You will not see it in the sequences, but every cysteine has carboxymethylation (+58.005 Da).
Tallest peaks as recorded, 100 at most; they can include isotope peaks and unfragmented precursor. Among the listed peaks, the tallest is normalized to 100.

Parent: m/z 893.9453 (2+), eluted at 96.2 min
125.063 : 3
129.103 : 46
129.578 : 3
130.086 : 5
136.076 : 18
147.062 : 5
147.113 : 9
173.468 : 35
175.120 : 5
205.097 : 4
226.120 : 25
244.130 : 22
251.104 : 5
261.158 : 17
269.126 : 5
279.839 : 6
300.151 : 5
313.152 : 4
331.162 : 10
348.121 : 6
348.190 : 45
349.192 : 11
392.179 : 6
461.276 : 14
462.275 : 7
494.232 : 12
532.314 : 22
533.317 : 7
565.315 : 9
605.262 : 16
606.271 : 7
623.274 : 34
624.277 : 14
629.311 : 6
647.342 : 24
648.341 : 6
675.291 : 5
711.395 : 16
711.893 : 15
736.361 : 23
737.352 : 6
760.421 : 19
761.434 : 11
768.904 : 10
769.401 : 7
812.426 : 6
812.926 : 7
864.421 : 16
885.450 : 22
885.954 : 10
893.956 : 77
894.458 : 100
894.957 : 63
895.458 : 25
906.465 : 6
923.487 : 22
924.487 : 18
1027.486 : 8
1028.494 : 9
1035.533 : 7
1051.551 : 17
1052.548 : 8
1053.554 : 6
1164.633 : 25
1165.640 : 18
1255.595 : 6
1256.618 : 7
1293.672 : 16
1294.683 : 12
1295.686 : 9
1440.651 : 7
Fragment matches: 129.103 [y_1-H2O] | 130.086 [y_1-NH3] | 136.076 [immonium Y] | 147.113 [y_1] | 244.130 [y_2-NH3] | 251.104 [b_2] | 261.158 [y_2] | 331.162 [y_3-NH3] | 348.121 [b_3-H2O] | 348.190 [y_3] | 349.192 [y_3 13C] | 461.276 [y_4] | 462.275 [y_4 13C] | 494.232 [b_4] | 532.314 [y_5] | 533.317 [y_5 13C] | 605.262 [b_5-H2O] | 606.271 [b_5-H2O 13C] | 623.274 [b_5] | 624.277 [b_5 13C] | 647.342 [y_6] | 648.341 [y_6 13C] | 711.395 [y_12++] | 711.893 [y_12++ 13C] | 736.361 [b_6] | 760.421 [y_7] | 768.904 [y_13++] | 769.401 [y_13++ 13C] | 812.426 [y_14++] | 812.926 [y_14++ 13C] | 864.421 [b_7] | 885.450 [parent-NH3++] | 885.954 [parent-NH3++ 13C] | 893.956 [parent++] | 894.458 [parent++ 13C] | 894.957 [parent++ 13C2] | 895.458 [parent++ 13C3] | 906.465 [y_8-NH3] | 923.487 [y_8] | 924.487 [y_8 13C] | 1027.486 [b_8] | 1028.494 [b_8 13C] | 1051.551 [y_9] | 1052.548 [y_9 13C] | 1053.554 [y_9 13C2] | 1164.633 [y_10] | 1165.640 [y_10 13C] | 1255.595 [b_10] | 1293.672 [y_11] | 1294.683 [y_11 13C] | 1295.686 [y_11 13C2]
Best candidate: YSDKELQYIDAISNK
Estimated probability: 99%
Precursor error: -1.4 ppm
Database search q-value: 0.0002
From protein: BAR/IMD domain-containing adapter protein 2 (BAIAP2, Q9UQB8)
Residues: 157-171
Taxon: Homo sapiens

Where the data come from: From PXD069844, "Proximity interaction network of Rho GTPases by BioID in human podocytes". The sample material stems from Homo sapiens. The sample was digested using trypsin. Acquired on Orbitrap Fusion.